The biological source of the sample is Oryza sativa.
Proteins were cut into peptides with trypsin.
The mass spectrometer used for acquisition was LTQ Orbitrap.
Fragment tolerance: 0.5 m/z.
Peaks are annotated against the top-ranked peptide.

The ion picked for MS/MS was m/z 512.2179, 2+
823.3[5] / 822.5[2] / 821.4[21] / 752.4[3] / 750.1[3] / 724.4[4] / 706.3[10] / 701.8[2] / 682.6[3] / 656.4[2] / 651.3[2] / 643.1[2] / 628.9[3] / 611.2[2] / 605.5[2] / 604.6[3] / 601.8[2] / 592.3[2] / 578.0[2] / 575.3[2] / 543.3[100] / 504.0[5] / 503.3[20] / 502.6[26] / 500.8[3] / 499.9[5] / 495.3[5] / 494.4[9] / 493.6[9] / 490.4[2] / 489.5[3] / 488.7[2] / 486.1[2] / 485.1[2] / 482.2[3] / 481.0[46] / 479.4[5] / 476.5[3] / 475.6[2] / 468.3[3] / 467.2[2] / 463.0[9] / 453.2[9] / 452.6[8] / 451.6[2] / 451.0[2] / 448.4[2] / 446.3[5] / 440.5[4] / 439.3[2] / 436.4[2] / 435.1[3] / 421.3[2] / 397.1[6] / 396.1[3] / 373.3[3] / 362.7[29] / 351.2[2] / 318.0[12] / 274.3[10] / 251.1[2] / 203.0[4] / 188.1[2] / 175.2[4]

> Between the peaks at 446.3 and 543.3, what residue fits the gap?
Observed difference: 97.0. Matching residue: proline (P). Residue mass: 97.1.

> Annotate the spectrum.
| m/z | ion |
|---|---|
| 274.3 | y_2 |
| 446.3 | y_4 |
| 543.3 | y_5 |
| 706.3 | y_6 |
| 821.4 | y_7 |
| 203.0 | b_2 |
| 318.0 | b_3 |
| 481.0 | b_4 |
| 578.0 | b_5 |
| 750.1 | b_7 |
| 463.0 | b_4-H2O |
| 482.2 | b_4 M+1 |
| 822.5 | y_7 M+1 |

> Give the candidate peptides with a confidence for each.
SDDYPGDVR (0.99)

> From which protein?
Os01g0367100 protein (Os01g0367100, A0A0P0V2V2), residues 148 to 156.

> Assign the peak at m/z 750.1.
The ion observed at m/z 750.1 is b_7. It represents the first 7 residues (SDDYPGD), charge 1+.

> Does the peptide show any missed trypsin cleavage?
The peptide contains none.